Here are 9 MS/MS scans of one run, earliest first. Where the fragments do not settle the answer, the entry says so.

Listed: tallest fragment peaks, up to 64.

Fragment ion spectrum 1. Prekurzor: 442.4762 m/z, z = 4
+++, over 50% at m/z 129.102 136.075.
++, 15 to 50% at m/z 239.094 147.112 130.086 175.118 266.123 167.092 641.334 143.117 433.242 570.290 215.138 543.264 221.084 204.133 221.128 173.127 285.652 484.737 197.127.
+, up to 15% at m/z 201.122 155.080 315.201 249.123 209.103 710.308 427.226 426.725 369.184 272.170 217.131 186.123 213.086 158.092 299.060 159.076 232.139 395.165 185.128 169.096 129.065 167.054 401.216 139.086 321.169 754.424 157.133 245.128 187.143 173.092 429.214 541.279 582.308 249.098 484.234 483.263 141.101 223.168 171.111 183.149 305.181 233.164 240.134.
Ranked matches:
- [+57.0215]-IAHEEGATFIAHGATGK	low
- IAH[+57.0215]EEGATFIAHGATGK	very low
The doubt is over which residue is modified.
Neutral mass: 1765.876 Da
Peak assignments for the first candidate:
mz,ion
147.112,y1
204.133,y2
305.181,y3
433.242,y5
570.290,y6
285.652,y6^2
641.334,y7
321.169,y7^2
754.424,y8
171.111,b1
129.102,y1-H2O
130.086,y1-NH3
186.123,y2-H2O
143.117,a1
266.123,internal-AHG

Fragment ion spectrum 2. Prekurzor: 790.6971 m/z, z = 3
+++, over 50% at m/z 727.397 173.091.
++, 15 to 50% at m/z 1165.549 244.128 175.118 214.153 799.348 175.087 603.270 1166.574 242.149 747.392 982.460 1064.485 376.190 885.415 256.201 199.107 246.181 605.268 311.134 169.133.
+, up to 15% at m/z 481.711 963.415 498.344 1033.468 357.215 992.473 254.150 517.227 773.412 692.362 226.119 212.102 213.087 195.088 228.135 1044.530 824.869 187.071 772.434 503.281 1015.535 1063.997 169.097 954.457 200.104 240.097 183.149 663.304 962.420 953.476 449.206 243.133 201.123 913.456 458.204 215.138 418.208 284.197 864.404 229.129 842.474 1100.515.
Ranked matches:
- TAAYGHFGREDPDFTW[+15.9949]EQVK	very low
Neutral mass: 2369.069 Da
Peak assignments:
mz,ion
246.181,y2
503.281,y4
953.476,y7
1165.549,y9
885.415,y14^2
982.460,y16^2
1063.997,y17^2
173.091,b2
244.128,b3
603.270,b11^2
357.215,y3-NH3
226.119,b3-H2O
824.869,b15-NH3^2

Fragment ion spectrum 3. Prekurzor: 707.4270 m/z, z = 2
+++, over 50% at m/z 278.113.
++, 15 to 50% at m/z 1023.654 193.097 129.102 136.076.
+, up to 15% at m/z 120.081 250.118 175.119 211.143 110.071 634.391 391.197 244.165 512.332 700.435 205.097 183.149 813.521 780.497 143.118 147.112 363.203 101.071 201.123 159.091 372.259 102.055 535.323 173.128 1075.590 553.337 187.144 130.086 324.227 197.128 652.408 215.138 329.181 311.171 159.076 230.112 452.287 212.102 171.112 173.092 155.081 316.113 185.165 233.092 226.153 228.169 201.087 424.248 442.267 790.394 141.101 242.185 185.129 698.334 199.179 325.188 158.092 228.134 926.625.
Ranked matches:
- [+57.0215]-YGIPLLGATVKPK	medium
Neutral mass: 1412.839 Da
Peak assignments:
mz,ion
147.112,y1
244.165,y2
372.259,y3
700.435,y7
813.521,y8
1023.654,y10
512.332,y10^2
278.113,b2
391.197,b3
129.102,y1-H2O
130.086,y1-NH3
226.153,y2-H2O
193.097,a1
250.118,a2
363.203,a3
143.118,internal-GI-CO
155.081,internal-AT-H2O
171.112,internal-GI
173.092,internal-AT
173.128,internal-TV-CO
183.149,internal-IP-CO
201.123,internal-TV
211.143,internal-IP
212.102,internal-GAT-H2O
228.169,internal-VK
230.112,internal-GAT
324.227,internal-IPL
329.181,internal-GATV
452.287,internal-PLLGA
553.337,internal-PLLGAT
136.076,Imm-Y

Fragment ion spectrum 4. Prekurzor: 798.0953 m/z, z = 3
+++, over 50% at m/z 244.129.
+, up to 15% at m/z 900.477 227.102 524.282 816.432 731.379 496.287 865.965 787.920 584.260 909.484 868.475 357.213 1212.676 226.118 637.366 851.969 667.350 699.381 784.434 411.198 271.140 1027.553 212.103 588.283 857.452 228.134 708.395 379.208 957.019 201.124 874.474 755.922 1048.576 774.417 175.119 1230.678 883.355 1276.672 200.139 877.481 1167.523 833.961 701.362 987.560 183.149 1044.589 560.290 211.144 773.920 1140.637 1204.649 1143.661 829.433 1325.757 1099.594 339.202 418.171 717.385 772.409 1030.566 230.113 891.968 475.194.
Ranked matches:
- AAQM[+15.9949]GILALMVH[+57.0215]EQLGVSLLPQ	very low
- AAQM[+15.9949]GILALMVHE[+57.0215]QLGVSLLPQ	very low
The doubt is over which residue is modified.
Neutral mass: 2391.264 Da
Peak assignments for the first candidate:
mz,ion
244.129,y2
357.213,y3
774.417,y21^3
271.140,b3
418.171,b4
475.194,b5
588.283,b6
701.362,b7
772.409,b8
226.118,y2-H2O
227.102,y2-NH3
339.202,y3-H2O
411.198,b5-CH4SO
524.282,b6-CH4SO
637.366,b7-CH4SO
868.475,b9-NH3
909.484,b17-H2O^2
183.149,internal-LP-CO
201.124,internal-SL
211.144,internal-LP

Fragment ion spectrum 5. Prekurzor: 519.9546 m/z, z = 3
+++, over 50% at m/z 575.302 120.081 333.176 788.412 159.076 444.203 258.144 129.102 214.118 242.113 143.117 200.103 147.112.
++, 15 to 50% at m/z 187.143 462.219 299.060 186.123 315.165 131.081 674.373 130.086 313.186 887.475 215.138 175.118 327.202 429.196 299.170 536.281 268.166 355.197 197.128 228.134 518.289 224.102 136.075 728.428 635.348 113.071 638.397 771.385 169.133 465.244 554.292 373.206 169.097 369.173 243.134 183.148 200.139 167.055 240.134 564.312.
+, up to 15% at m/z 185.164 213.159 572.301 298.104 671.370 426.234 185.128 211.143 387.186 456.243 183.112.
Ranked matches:
- ASTIAQVVNVLEE[+57.0215]K	medium
Neutral mass: 1556.842 Da
Peak assignments:
mz,ion
147.112,y1
333.176,y2
462.219,y3
575.302,y4
674.373,y5
788.412,y6
887.475,y7
159.076,b2
373.206,b4
572.301,b6
671.370,b7
129.102,y1-H2O
130.086,y1-NH3
315.165,y2-H2O
444.203,y3-H2O
771.385,y6-NH3
242.113,b3-H2O
355.197,b4-H2O
426.234,b5-H2O
554.292,b6-H2O
131.081,a2
185.128,internal-IA
185.164,internal-VL-CO
186.123,internal-VN-CO
187.143,internal-TI-CO
197.128,internal-TI-H2O
200.103,internal-AQ
200.139,internal-QV-CO
213.159,internal-VL
214.118,internal-VN
215.138,internal-TI
228.134,internal-QV
243.134,internal-LE
299.170,internal-AQV
313.186,internal-IAQ
327.202,internal-QVV
429.196,internal-LEE[+57.0215]
456.243,internal-NVLE

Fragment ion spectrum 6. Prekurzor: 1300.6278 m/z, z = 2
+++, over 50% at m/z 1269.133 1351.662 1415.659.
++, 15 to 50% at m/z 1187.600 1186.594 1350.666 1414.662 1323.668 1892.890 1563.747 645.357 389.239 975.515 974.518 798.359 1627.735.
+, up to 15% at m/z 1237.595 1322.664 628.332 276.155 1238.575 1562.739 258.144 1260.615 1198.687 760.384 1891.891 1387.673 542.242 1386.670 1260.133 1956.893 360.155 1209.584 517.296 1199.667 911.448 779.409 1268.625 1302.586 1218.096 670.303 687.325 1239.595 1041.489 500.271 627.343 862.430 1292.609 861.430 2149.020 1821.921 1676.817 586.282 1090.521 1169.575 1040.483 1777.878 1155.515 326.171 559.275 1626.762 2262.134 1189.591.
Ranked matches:
- [+57.0215]-M[+15.9949]RLTQGC[+57.0215]FSFLPDLTDQQIEK	very low
Neutral mass: 2599.241 Da
Peak assignments:
mz,ion
276.155,y2
389.239,y3
517.296,y4
645.357,y5
861.430,y7
974.518,y8
1186.594,y10
760.384,b6
1414.662,b11
258.144,y2-H2O
500.271,y4-NH3
627.343,y5-H2O
628.332,y5-NH3
1169.575,y10-NH3
1189.591,y20-H2O^2
1350.666,b11-CH4SO
1562.739,b13-CH4SO
1891.891,b16-CH4SO
1386.670,a11
1268.625,precursor-CH4SO^2
326.171,internal-LPD
670.303,internal-PDLTDQ
862.430,y7+i
975.515,y8+i
1187.600,y10+i
1351.662,b11-CH4SO+i
1387.673,a11+i
1563.747,b13-CH4SO+i
1892.890,b16-CH4SO+i

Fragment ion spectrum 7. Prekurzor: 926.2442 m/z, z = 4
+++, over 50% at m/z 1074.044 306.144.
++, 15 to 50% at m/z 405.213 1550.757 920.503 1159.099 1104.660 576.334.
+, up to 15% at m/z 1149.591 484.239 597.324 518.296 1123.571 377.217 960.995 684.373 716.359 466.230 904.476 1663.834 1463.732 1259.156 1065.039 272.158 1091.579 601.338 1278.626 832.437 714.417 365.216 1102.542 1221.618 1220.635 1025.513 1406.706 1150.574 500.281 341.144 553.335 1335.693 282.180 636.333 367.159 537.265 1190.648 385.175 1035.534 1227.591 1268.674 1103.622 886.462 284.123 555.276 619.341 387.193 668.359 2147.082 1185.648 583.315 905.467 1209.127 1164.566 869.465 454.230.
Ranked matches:
- SFAVLTLD[+57.0215]PALTVAVPEGTVISGKNEDGSTVSGTALK	medium
Neutral mass: 3700.948 Da
Peak assignments:
mz,ion
576.334,y6
920.503,y10
1035.534,y11
1164.566,y12
1278.626,y13
1406.706,y14
1463.732,y15
1550.757,y16
1663.834,y17
832.437,y17^2
960.995,y20^2
1025.513,y21^2
2147.082,y22
1074.044,y22^2
716.359,y22^3
1123.571,y23^2
1159.099,y24^2
1259.156,y26^2
306.144,b3
405.213,b4
518.296,b5
619.341,b6
904.476,b8
1185.648,b11
1065.039,y22-H2O^2
1150.574,y24-NH3^2
500.281,b5-H2O
601.338,b6-H2O
714.417,b7-H2O
886.462,b8-H2O
1268.674,b12-H2O
377.217,a4
272.158,internal-TVA
282.180,internal-PAL
284.123,internal-PEG
341.144,internal-D[+57.0215]PA
454.230,internal-LD[+57.0215]PA
484.239,internal-TLD[+57.0215]P
553.335,internal-PALTVA
597.324,internal-PEGTVI

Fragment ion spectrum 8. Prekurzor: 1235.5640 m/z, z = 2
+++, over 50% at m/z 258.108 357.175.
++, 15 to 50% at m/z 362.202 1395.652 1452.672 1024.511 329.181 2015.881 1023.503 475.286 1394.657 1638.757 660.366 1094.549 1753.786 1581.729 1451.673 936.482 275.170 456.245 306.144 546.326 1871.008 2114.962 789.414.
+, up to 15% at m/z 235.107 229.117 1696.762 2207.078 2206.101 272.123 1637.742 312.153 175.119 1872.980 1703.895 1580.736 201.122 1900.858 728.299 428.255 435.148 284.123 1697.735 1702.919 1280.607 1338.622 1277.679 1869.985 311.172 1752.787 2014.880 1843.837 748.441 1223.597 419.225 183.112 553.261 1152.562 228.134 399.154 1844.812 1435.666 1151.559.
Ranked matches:
- GAEVVDFDWGNE[+57.0215]ASFENALSGAK	medium
Neutral mass: 2469.113 Da
Peak assignments:
mz,ion
275.170,y3
362.202,y4
475.286,y5
546.326,y6
660.366,y7
789.414,y8
936.482,y9
1023.503,y10
1094.549,y11
1280.607,y12
1394.657,y13
1451.673,y14
1637.742,y15
1752.787,y16
2014.880,y18
258.108,b3
357.175,b4
456.245,b5
201.122,y2-NH3
553.261,b6-H2O
329.181,a4
229.117,internal-EV
235.107,internal-SF
306.144,internal-ASF
1024.511,y10+i
1395.652,y13+i

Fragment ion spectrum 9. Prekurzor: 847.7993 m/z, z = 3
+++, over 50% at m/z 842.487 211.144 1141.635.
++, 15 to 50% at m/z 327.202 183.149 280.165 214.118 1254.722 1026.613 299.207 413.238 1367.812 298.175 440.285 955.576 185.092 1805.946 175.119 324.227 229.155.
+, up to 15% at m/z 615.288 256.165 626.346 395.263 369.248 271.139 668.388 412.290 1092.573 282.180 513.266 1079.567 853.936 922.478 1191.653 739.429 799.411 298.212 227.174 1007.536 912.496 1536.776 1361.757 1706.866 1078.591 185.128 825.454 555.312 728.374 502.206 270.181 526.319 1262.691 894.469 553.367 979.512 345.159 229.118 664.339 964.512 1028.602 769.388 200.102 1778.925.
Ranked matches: unknown
Neutral mass: 2540.376 Da

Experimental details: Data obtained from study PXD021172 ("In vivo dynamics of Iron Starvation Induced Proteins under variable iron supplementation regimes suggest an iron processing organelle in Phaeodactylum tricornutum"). Species of origin: Phaeodactylum tricornutum. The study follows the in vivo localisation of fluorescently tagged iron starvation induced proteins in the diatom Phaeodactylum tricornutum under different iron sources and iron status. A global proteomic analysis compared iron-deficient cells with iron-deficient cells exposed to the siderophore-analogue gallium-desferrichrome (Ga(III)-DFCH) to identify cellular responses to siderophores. Sample conditions: material: cells. Digestion was done with trypsin. Data acquired on Q Exactive Plus.